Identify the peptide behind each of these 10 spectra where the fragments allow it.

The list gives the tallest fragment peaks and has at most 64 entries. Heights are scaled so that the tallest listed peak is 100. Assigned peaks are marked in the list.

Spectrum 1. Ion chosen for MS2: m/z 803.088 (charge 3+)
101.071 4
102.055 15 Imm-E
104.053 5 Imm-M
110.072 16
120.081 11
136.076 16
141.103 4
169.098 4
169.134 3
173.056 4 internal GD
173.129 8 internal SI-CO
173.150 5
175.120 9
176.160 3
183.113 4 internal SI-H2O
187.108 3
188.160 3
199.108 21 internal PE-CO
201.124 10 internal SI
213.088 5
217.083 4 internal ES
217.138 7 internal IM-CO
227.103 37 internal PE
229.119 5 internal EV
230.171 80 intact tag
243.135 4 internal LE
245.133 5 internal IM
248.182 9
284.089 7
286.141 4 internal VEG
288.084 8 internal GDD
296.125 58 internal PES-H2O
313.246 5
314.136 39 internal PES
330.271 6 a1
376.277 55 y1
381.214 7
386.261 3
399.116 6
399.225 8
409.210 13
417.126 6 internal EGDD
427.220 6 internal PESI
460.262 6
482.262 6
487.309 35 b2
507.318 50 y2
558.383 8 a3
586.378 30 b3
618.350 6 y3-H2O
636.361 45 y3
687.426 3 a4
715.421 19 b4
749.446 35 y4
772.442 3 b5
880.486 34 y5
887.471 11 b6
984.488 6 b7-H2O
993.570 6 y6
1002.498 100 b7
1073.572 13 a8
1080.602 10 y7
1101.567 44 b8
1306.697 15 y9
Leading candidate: K(+229.16)EVEGDDVPESIMLEMK(+229.16)
Reliability: near certain

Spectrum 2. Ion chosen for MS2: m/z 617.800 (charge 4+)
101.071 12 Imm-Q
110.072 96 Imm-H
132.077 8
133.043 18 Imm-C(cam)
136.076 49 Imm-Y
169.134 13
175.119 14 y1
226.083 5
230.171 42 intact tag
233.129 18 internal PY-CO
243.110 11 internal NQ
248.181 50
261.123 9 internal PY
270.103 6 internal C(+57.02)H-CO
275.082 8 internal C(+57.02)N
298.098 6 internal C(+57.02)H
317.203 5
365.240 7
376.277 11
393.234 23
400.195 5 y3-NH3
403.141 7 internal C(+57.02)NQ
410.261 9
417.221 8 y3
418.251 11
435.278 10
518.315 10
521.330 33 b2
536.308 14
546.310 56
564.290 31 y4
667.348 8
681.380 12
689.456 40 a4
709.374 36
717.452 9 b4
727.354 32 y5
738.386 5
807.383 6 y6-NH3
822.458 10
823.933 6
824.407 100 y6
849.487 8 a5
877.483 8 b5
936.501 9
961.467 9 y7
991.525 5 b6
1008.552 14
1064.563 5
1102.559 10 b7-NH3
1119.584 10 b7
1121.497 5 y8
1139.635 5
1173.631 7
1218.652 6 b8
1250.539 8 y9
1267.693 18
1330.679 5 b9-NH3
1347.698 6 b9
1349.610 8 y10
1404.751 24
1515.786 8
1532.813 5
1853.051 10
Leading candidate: YK(+229.16)PVC(+57.02)NQVEC(+57.02)HPYFNQR
Reliability: near certain

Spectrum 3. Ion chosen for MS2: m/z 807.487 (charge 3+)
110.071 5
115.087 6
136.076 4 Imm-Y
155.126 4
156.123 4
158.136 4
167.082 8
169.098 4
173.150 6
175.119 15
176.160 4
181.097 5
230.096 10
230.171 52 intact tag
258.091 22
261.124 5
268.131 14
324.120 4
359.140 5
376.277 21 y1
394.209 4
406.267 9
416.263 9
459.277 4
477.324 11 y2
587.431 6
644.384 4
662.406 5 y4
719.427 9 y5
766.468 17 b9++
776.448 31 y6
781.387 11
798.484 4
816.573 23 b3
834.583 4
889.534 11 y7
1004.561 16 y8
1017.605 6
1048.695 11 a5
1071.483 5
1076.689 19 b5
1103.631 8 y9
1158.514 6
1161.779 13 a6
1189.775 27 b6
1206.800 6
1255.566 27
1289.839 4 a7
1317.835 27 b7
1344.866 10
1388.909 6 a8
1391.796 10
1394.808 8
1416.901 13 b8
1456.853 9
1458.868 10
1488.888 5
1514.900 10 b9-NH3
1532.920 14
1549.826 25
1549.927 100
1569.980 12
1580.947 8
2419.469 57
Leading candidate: K(+229.16)TK(+229.16)PYIQVDIGGGQTK(+229.16)
Reliability: very likely

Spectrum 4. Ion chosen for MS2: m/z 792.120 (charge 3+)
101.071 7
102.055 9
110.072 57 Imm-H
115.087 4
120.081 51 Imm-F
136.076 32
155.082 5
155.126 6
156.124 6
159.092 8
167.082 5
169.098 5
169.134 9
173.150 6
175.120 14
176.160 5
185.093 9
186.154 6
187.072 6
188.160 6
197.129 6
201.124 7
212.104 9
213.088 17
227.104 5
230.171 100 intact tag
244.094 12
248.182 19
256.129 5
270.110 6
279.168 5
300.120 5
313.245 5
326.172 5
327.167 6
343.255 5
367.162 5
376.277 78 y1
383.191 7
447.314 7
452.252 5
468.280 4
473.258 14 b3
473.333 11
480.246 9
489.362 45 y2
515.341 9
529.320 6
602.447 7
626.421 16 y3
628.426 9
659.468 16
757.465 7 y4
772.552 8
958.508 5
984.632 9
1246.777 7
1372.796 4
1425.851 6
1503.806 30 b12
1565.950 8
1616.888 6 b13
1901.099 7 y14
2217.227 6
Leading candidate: (+229.16)-AGDLRDTGIFLDLMHLK(+229.16) selected as M+1
Reliability: very likely

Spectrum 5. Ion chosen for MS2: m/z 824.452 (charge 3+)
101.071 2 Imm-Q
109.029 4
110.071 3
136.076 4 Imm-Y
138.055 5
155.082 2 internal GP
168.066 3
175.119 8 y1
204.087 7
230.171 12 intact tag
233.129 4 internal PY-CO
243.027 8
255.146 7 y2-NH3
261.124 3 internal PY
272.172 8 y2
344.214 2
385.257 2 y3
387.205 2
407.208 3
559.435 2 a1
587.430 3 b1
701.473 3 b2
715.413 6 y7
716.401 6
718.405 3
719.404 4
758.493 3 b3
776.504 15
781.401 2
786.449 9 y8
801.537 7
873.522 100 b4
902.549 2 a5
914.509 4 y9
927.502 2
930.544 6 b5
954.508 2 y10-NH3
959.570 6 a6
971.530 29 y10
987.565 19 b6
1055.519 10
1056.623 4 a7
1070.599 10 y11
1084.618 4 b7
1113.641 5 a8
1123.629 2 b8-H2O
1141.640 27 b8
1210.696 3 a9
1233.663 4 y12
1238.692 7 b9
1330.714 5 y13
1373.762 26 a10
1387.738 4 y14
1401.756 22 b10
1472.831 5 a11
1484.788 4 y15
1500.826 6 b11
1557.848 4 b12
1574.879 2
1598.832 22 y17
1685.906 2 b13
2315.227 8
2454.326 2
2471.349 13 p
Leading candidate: (+229.16)-K(+229.16)NGN(+0.98)GGPGPYVGQAGTATLPR
Reliability: near certain

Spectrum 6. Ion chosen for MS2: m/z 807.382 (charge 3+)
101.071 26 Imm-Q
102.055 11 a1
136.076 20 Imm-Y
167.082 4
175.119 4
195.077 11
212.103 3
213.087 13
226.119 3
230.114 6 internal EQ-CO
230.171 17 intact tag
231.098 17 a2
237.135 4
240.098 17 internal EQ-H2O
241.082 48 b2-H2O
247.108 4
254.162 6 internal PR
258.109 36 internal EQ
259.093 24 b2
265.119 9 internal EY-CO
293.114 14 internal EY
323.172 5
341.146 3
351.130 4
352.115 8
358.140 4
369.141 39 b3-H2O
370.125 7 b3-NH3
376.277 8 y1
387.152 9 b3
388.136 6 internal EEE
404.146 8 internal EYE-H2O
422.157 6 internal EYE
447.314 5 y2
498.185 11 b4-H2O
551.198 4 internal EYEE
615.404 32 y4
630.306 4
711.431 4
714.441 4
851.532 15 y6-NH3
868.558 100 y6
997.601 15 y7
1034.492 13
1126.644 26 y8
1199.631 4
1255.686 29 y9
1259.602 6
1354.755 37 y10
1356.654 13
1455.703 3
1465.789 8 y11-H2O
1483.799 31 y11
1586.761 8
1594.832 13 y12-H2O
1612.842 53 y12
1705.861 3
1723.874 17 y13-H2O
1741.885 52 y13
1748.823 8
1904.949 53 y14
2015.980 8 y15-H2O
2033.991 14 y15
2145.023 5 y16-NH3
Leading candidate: EEQEYEEEVEEEPRPAAK(+229.16)
Reliability: near certain

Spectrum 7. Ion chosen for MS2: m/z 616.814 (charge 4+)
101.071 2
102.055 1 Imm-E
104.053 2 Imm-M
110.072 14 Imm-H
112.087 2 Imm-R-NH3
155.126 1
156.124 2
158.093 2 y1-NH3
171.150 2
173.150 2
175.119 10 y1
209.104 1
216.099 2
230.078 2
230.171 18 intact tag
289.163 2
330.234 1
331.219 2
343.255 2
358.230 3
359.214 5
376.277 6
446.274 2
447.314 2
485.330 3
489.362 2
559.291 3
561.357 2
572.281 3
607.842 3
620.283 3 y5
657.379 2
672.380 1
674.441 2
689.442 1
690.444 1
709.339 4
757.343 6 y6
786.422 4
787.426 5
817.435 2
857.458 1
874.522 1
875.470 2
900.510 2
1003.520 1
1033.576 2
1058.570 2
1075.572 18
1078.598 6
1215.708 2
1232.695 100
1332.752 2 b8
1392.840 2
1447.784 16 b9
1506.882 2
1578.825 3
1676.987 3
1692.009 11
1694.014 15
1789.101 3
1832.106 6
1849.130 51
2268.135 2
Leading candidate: DESK(+229.16)K(+229.16)TANDM(+15.99)IHAENMR
Reliability: long shot

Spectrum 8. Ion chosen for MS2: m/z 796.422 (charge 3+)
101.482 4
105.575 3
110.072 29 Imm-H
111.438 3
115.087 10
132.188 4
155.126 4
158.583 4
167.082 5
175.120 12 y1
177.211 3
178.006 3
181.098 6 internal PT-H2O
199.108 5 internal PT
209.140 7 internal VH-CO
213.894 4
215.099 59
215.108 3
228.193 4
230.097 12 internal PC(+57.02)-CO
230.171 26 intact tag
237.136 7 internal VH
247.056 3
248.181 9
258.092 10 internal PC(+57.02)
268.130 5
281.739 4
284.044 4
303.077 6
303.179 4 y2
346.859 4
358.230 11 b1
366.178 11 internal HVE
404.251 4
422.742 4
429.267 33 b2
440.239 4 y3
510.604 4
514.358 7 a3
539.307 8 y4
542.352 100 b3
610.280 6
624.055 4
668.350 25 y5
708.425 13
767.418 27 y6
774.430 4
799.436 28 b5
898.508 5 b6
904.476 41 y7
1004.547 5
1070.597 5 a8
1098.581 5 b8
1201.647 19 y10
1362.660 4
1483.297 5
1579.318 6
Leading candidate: (+229.16)-QALPC(+57.02)VAESPTVHVEVHQR selected as M+1
Reliability: near certain

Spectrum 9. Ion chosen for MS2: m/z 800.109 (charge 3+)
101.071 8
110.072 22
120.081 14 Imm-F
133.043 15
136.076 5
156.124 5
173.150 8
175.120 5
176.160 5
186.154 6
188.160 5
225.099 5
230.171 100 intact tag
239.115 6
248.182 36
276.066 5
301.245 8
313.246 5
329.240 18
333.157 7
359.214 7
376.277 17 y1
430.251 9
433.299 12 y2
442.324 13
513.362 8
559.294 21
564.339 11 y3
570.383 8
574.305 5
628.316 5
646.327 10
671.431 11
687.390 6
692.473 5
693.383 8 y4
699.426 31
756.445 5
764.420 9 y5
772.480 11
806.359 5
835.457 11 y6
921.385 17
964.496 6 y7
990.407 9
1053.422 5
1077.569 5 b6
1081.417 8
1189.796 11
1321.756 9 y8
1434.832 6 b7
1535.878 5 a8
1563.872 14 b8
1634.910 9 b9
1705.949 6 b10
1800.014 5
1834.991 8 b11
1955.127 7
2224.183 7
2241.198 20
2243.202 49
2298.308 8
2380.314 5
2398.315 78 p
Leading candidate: (+229.16)-TIEK(+100.02)FEK(+229.16)EAAEMGK(+229.16)
Reliability: very likely

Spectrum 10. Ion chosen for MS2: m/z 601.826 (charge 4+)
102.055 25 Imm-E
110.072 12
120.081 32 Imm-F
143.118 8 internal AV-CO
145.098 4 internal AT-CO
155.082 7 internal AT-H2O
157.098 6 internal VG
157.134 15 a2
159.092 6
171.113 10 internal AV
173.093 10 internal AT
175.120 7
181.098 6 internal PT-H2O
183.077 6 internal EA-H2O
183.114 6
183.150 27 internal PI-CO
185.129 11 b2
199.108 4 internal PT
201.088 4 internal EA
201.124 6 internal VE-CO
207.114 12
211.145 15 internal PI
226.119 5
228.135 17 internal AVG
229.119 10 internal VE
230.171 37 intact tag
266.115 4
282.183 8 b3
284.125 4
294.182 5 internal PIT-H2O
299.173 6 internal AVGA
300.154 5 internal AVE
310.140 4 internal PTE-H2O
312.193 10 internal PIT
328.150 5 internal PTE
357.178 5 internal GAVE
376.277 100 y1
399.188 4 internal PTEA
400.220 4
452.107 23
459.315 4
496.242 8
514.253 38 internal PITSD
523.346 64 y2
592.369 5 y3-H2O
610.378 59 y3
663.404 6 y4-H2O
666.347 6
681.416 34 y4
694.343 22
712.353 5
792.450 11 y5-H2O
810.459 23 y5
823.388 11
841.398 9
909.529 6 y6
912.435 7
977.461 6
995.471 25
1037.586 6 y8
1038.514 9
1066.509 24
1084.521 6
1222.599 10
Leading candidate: LAPITSDPTEATAVGAVEASFK(+229.16)
Reliability: very likely

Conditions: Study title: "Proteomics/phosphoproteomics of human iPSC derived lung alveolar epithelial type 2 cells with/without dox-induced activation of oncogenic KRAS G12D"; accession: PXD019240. The analysed material came from Homo sapiens. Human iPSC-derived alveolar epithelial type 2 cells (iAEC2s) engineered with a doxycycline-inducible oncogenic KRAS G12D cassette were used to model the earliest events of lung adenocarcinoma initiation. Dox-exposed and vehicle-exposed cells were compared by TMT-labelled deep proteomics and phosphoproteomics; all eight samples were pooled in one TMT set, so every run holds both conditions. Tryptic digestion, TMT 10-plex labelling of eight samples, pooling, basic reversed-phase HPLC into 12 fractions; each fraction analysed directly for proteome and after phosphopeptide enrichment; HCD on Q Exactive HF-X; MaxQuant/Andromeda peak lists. Proteolytic enzyme: trypsin. MS used: Q Exactive HF-X. These are deconvoluted peaks, so an ion of higher charge, the precursor included, can appear at its 1+ m/z.